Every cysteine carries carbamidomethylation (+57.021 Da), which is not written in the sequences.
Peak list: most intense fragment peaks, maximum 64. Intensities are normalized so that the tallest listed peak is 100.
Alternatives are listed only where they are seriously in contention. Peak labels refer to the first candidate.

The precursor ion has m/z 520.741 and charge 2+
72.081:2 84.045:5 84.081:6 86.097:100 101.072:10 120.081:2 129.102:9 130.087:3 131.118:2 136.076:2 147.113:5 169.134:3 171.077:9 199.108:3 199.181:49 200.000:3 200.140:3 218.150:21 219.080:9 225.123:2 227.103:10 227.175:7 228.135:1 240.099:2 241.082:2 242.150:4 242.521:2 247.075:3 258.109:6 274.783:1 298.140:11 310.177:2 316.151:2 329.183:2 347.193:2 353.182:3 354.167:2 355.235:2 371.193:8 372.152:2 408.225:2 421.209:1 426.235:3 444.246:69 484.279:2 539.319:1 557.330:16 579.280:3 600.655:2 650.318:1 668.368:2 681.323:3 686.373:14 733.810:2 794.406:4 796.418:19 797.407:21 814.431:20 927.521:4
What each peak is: 147.113 -> y1 +K, 310.177 -> y2 +Y, 681.323 -> y5 +NEQ, 794.406 -> y6 +L, 247.075 -> b2 +DM, 129.102 -> y1-H2O, 130.087 -> y1-NH3, 421.209 -> y3-NH3, 219.080 -> a2, 372.152 -> internal NEQ, 84.045 -> E-H2O immonium, 84.081 -> K-NH3 immonium, 86.097 -> L/I immonium, 101.072 -> Q immonium, 136.076 -> Y immonium
Proposed peptides:
- DMLNEQYK 98%
Chemical formula: C44H69N11O16S | Monoisotopic mass: 1039.4644 Da | Bond coverage: 4 of 7 | Order not fixed by the main ion series: D1-M2, N4-Q6
Probable second peptide in the scan: IIQELPEAK, charge 2, m/z 520.80; its peaks: 218.150 -> y2, 227.175 -> b2, 347.193 -> y3, 355.235 -> b3, 444.246 -> y4, 484.279 -> b4, 557.330 -> y5, 686.373 -> y6, 814.431 -> y7, 927.521 -> y8

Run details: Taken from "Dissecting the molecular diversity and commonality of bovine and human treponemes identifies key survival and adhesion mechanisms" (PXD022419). The proteins underwent trypsin digestion. Tandem mass spectra were obtained on Q Exactive.